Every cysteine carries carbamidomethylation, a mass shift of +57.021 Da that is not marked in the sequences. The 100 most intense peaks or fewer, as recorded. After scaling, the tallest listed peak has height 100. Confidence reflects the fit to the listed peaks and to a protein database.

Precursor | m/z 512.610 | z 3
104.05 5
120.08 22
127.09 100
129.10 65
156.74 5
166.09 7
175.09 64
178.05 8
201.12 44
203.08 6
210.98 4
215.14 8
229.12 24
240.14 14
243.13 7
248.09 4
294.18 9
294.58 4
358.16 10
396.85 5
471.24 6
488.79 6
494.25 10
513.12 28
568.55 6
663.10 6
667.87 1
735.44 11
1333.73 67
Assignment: AMDLELQKIAEKF [high]
Bond coverage: 6 of 12 | Precursor neutral mass: 1534.808 Da
What each peak is: 104.05 imm. M, 120.08 imm. F, 166.09 y1, 175.09 a2, 203.08 b2, 294.18 y2, 358.16 int(DLE), 488.79 y8 2+, 494.25 y4, 735.44 y6, 1333.73 y11

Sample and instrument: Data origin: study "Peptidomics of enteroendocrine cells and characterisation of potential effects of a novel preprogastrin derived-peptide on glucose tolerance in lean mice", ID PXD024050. The sample analysed here came from Mus musculus. No protease step here; the peptides were measured undigested. The mass spectrometer used for acquisition was Q Exactive.